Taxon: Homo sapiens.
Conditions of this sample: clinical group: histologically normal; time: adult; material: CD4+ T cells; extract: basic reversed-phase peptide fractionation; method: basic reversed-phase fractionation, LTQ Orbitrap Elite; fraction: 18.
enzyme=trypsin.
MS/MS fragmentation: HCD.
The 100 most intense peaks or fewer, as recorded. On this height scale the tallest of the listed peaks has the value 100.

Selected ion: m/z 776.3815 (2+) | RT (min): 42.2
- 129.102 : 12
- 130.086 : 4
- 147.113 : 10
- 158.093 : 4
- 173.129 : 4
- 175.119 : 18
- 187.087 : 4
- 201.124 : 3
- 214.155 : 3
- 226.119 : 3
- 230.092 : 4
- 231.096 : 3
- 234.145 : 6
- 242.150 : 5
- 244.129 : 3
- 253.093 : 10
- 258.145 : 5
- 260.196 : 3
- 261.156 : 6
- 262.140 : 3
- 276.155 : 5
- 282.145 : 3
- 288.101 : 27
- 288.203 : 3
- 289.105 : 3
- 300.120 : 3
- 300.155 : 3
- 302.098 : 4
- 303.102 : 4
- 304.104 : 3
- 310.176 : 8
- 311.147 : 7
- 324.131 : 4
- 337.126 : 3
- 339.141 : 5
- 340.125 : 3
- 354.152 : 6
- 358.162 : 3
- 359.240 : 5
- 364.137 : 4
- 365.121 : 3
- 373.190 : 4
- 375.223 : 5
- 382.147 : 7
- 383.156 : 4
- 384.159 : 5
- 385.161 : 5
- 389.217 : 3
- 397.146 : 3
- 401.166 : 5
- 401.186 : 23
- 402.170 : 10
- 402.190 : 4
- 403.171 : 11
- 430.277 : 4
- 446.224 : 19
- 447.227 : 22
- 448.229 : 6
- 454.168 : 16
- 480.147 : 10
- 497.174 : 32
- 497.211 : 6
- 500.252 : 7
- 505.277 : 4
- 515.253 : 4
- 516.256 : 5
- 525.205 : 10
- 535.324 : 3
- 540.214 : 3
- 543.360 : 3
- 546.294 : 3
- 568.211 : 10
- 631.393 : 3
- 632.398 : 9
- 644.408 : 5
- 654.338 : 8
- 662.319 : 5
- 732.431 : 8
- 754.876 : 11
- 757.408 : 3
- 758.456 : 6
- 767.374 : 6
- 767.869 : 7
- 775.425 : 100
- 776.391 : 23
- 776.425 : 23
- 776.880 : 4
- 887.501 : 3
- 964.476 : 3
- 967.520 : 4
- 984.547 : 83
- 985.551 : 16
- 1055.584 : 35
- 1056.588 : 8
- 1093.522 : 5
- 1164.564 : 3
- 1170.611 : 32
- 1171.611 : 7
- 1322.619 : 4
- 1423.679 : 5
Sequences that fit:
1) (carb)-GGSHDAPENTLAAIR, near certain, 99%
Modified residues: carbamylation on the N-terminus; Molecular formula: C63H102N22O24; Calculated mass: 1550.7437 Da; Error: +3.0 ppm; Bond coverage: 12 of 14; From protein: Glycerophosphodiester phosphodiesterase 1 (GDE1, Q9NZC3); Species: Homo sapiens; Observed mass: 1550.748 Da; Stretches of unproven order: G1-S3
Peak assignments:
158.093,y1-NH3
175.119,y1
288.203,y2
324.131,b7-H2O++
340.125,SHD internal
354.152,a4
359.240,y3
364.137,b4-H2O
382.147,b4
397.146,GSHD internal
430.277,y4
497.174,b5
540.214,a6
543.360,y5
568.211,b6
644.408,y6
654.338,y12++
758.456,y7
767.374,precursor-H2O++
767.869,precursor-NH3++
887.501,y8
967.520,y9-NH3
984.547,y9
985.551,y9 isotope
1055.584,y10
1056.588,y10 isotope
1170.611,y11
1171.611,y11 isotope